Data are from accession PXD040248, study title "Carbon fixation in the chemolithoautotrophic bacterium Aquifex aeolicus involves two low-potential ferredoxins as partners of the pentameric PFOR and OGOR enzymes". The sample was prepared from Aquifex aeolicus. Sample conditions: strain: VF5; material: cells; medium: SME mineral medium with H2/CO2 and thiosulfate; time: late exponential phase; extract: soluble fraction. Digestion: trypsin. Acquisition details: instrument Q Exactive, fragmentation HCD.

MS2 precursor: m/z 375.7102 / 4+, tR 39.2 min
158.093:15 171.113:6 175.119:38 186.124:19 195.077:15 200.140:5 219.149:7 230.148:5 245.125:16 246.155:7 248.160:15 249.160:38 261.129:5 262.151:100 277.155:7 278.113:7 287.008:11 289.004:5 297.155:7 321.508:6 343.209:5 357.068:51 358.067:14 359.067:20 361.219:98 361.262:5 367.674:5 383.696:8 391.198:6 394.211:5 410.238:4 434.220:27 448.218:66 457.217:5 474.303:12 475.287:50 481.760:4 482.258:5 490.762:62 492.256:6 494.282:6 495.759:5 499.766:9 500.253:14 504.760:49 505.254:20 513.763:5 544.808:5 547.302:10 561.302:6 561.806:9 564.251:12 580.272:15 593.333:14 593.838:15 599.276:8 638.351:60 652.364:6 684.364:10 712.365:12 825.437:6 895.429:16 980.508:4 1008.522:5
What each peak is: 175.119 y1; 262.151 y2; 361.219 y3; 474.303 y4; 494.282 y8 2+; 544.808 y9 2+; 593.333 y10 2+; 457.217 b8 2+; 513.763 b9 2+; 158.093 y1-NH3; 245.125 y2-NH3; 343.209 y3-H2O; 297.155 b3-H2O; 394.211 b4-H2O; 383.696 b7-H2O 2+; 895.429 b8-H2O; 448.218 b8-H2O 2+; 504.760 b9-H2O 2+; 505.254 b9-NH3 2+; 561.302 b10-H2O 2+; 186.124 int(GK); 599.276 int(PTDRE); 712.365 int(PTDREI); 561.806 b10-H2O 2+ M+1; 593.838 y10 2+ M+1
Candidate sequences:
1. EGKPTDREILVSR [0.99]
PTMs: none
Calculated mass: 1498.8104 Da
Precursor error: +0.9 ppm
Share of listed intensity explained: 50%
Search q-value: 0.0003
Source protein: Polyribonucleotide nucleotidyltransferase (pnp, O66593)
Location: 81-93
Taxon: Aquifex aeolicus
Measured neutral mass: 1498.812 Da